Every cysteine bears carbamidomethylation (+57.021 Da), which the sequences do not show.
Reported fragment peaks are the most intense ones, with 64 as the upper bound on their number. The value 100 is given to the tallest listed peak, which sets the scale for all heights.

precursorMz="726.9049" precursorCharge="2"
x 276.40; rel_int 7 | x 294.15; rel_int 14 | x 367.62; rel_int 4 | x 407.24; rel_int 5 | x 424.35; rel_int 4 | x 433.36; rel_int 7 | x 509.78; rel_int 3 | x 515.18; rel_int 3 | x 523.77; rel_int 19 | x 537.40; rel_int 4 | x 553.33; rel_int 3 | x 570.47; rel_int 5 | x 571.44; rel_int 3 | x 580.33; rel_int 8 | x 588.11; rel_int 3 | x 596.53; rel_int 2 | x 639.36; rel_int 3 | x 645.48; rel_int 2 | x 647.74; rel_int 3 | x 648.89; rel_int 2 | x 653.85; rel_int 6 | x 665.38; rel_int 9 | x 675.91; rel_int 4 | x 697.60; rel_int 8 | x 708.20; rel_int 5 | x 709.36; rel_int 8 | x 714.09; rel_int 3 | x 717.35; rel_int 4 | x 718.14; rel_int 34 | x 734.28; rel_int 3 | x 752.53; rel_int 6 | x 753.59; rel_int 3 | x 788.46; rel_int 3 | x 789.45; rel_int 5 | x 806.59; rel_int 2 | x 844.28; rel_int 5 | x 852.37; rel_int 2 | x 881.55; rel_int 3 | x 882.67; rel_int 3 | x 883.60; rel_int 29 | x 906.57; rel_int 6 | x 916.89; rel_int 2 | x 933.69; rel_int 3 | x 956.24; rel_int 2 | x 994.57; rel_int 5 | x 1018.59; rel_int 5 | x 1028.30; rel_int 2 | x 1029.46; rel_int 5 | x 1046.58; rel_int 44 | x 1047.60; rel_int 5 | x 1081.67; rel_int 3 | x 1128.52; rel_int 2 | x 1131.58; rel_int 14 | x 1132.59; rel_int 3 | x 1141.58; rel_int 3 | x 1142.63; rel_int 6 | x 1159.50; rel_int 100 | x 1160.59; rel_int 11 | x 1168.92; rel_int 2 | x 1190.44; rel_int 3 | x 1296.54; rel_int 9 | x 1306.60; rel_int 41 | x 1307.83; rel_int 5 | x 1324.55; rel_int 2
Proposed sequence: RPAVIQSMYIFK
Estimated probability: 99%
Explained intensity: 71%
Bond coverage: 10 of 11
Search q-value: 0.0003
Measured neutral mass: 1451.795 Da
Fragment matches:
y_2: 294.15
y_4: 570.47
y_6: 788.46
y_9: 1128.52
y_11: 1296.54
b_4: 424.35
b_5: 537.40
b_6: 665.38
b_7: 752.53
b_8: 883.60
b_9: 1046.58
b_9^2: 523.77
b_10: 1159.50
b_10^2: 580.33
b_11: 1306.60
y_4-NH3: 553.33
b_7-H2O: 734.28
b_10-H2O: 1141.58
b_10-NH3: 1142.63
a_10: 1131.58
precursor-H2O^2: 718.14
b_7+i: 753.59
b_9+i: 1047.60
b_10+i: 1160.59

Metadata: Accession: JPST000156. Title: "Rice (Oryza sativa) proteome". Sampled organism(s): Oryza sativa. Proteolysis was carried out with trypsin. For these measurements the instrument was LTQ Orbitrap. Low-resolution MS/MS; allow 0.5 m/z on fragment masses.